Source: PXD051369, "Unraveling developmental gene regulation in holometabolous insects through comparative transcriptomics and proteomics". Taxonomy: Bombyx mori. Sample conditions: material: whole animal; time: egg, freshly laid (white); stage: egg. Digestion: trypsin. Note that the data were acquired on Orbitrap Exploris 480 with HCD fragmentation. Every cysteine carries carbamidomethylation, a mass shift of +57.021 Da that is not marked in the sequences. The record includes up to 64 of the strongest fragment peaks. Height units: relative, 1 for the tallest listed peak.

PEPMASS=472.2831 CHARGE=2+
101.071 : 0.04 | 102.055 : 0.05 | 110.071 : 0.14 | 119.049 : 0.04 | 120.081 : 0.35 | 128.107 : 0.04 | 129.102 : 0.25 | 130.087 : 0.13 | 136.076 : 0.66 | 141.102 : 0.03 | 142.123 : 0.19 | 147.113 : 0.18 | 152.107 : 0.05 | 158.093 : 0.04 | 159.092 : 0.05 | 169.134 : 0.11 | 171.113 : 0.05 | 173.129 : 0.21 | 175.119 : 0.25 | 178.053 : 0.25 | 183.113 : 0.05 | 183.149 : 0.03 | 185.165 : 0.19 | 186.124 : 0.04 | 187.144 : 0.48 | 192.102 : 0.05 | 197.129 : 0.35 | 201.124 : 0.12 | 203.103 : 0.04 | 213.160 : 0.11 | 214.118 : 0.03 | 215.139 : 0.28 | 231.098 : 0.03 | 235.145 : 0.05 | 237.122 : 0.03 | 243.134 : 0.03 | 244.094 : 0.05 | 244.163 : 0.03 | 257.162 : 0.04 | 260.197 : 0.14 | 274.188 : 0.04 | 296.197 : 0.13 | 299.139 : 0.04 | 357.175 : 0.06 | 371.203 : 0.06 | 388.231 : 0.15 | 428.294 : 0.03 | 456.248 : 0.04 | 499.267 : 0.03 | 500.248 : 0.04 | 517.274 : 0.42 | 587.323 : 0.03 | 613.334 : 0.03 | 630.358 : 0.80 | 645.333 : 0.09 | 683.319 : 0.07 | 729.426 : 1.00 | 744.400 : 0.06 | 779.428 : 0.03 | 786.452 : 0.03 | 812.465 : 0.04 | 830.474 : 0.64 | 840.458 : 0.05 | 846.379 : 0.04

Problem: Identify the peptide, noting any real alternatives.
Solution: ITVIENVR, confident, 99%

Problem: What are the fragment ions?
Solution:
* 729.43 = y6
* 630.36 = y5
* 830.47 = y7
* 187.14 = a2
* 517.27 = y4
* 197.13 = b2-H2O
* 215.14 = b2
* 175.12 = y1
* 173.13 = int. TV-CO
* 185.17 = int. VI-CO
* 388.23 = y3
* 296.20 = b3-H2O
* 201.12 = int. TV
* 213.16 = int. VI
* 371.20 = y3-NH3
* 357.18 = int. IEN
* 102.06 = imm. E
* 183.11 = int. TV-H2O
* 244.09 = int. EN
* 274.19 = y2
* 158.09 = y1-NH3
* 812.47 = y7-H2O
* 257.16 = y2-NH3
* 500.25 = y4-NH3
* 456.25 = int. VIEN
* 186.12 = int. NV-CO
* 243.13 = int. IE
* 613.33 = y5-NH3
* 214.12 = int. NV
* 499.27 = y4-H2O

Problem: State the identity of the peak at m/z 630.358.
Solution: The signal at m/z 630.358 is annotated y5: the last 5 residues (IENVR), charge 1+.

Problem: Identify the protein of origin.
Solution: Dynein axonemal assembly factor 1 homolog (A0A8R2HPU3), residues 267 to 274 (other genes whose proteins hold it: 2).

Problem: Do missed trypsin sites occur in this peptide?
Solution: No missed sites.